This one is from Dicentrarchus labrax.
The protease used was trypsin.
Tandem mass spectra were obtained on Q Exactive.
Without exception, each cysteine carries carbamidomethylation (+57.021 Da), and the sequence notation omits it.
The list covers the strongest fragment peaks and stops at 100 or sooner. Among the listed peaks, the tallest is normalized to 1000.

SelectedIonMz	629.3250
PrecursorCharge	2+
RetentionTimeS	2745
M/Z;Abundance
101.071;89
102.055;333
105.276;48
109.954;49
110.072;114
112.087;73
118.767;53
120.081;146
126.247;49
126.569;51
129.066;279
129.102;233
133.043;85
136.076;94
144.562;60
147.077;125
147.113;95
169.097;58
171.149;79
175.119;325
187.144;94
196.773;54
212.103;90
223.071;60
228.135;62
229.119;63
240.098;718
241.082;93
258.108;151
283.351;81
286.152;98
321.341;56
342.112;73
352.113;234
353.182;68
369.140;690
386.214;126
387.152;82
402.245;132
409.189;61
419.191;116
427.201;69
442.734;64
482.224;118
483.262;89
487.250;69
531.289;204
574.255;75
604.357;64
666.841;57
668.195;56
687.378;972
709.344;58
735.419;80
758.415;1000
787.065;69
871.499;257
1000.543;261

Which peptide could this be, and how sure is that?
EQELAGVEVQR [near certain, 99%]

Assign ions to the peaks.
175.119 y1, 402.245 y3, 531.289 y4, 687.378 y6, 758.415 y7, 871.499 y8, 1000.543 y9, 258.108 b2, 387.152 b3, 286.152 y2-NH3, 240.098 b2-H2O, 241.082 b2-NH3, 369.140 b3-H2O, 482.224 b4-H2O, 102.055 a1, 129.066 int AG, 228.135 int VQ, 229.119 int VE, 101.071 immonium Q, 112.087 immonium R-NH3

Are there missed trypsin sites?
No missed sites.

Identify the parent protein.
Epidermal growth factor receptor kinase substrate 8-like protein 1 (eps8a, A0A8P4G399), residues 445 to 455.

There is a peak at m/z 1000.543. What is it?
The ion observed at m/z 1000.543 is y9. It represents the last 9 residues (ELAGVEVQR), charge 1+.

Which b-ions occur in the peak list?
b2 and b3.